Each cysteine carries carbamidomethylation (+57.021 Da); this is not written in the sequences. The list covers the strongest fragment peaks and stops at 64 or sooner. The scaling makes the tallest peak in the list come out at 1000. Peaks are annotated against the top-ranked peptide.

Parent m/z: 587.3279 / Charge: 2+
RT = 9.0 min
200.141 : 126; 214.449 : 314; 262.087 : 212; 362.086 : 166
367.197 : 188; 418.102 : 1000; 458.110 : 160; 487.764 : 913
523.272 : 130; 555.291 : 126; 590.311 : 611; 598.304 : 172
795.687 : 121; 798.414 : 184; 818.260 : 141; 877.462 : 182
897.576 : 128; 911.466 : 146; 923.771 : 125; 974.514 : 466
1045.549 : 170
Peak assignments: y6 (590.31) | y8 (877.46) | y9 (974.51) | y9^2 (487.76) | y10 (1045.55) | y10^2 (523.27) | b2 (200.14) | b4-NH3 (367.20)
Candidate: KAPSK[Lactyl]PSASTK
ID confidence: 0.30
Also possible: something unlisted (prob. 0.70)
Precursor neutral mass: 1172.641 Da

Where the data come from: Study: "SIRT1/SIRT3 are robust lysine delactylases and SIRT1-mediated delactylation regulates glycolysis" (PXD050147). The sample derives from Homo sapiens. Recorded for this sample: strain: HepG2; material: cells; health: hepatoblastoma; genotype: SIRT1 knockout; extract: lysine lactylation peptide enrichment (pan anti-Kla). Cleavage enzyme: trypsin. Spectra were acquired by HCD fragmentation; the instrument was Q Exactive HF.